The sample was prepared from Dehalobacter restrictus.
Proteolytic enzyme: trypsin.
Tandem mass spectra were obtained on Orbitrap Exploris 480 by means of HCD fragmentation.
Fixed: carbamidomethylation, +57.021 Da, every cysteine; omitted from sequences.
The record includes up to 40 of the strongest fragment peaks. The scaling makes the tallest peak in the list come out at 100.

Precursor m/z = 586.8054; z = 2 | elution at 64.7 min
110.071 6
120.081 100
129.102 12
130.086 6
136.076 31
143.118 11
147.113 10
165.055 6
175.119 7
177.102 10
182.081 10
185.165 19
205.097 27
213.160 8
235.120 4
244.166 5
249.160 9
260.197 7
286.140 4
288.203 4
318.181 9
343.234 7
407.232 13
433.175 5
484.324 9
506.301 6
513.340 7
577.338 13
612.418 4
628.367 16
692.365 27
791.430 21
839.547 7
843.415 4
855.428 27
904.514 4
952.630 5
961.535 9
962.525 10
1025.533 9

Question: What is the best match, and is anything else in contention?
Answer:
#1 FGLYDAVM(ox)LK, probability 99%

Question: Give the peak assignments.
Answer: imm F at 120.081, y1-18 at 129.102, y1-17 at 130.086, imm Y at 136.076, y1 at 147.113, a2 at 177.102, b2 at 205.097, y2 at 260.197, internal DAV at 286.140, b3 at 318.181, y3-64 at 343.234, y3 at 407.232, internal DAVM(ox) at 433.175, y4 at 506.301, y5-64 at 513.340, y5 at 577.338, y6-64 at 628.367, y6 at 692.365, y7-64 at 791.430, y7 at 855.428, y8-64 at 904.514, y9-64 at 961.535, y9 at 1025.533

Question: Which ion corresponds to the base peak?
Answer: The peak at m/z 120.081 comes from imm F, that is, the immonium ion of phenylalanine.

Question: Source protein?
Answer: Probable nicotinate-nucleotide pyrophosphorylase [carboxylating] (nadC, A0A857DFC3), residues 155 to 164.

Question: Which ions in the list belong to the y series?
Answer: y1, y2, y3, y4, y5, y6, y7 and y9.